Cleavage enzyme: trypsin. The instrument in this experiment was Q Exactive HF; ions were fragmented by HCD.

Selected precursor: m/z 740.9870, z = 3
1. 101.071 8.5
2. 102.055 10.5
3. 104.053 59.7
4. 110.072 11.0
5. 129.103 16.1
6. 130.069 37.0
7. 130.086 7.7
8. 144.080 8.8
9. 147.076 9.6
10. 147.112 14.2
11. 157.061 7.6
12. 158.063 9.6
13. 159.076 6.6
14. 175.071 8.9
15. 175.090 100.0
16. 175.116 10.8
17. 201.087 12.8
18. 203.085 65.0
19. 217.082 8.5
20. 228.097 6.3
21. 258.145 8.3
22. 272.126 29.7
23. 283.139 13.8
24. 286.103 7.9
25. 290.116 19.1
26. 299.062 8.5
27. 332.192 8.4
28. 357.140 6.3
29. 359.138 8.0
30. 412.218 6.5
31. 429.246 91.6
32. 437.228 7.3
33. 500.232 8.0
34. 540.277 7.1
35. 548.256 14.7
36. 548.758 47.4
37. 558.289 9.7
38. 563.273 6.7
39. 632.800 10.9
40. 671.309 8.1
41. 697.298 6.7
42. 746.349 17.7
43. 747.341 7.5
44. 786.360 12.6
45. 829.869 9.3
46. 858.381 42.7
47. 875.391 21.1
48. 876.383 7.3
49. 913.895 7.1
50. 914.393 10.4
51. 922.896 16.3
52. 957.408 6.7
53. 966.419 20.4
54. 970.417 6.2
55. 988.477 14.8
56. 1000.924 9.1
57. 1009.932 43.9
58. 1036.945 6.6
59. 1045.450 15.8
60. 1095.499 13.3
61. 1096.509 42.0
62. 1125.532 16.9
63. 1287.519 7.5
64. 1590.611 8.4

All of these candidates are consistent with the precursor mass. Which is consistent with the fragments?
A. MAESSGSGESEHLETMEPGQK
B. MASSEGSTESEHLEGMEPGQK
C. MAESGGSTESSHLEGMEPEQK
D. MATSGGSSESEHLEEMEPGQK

B, i.e. MASSEGSTESEHLEGMEPGQK.

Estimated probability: 99%
Assigned peaks: y1 147.112 | y3 332.192 | y4 429.246 | y5 558.289 | y7 746.349 | y8 875.391 | y9 988.477 | y10 1125.532 | y10^2 563.273 | y12^2 671.309 | y14^2 786.360 | y15^2 829.869 | y16^2 858.381 | y17^2 922.896 | y18^2 966.419 | y19^2 1009.932 | y20^2 1045.450 | b2 203.085 | b3 290.116 | y1-H2O 129.103 | y1-NH3 130.086 | y2-NH3 258.145 | y4-NH3 412.218 | y5-H2O 540.277 | y17-H2O^2 913.895 | y17-NH3^2 914.393 | y18-H2O^2 957.408 | y19-H2O^2 1000.924 | y20-NH3^2 1036.945 | b4-H2O 359.138 | a2 175.090 | int. SS-CO 147.076 | int. SS-H2O 157.061 | int. AS 159.076 | int. SS 175.071 | int. SE 217.082 | int. PGQ 283.139 | imm. Q 101.071 | imm. E 102.055 | imm. M 104.053 | imm. H 110.072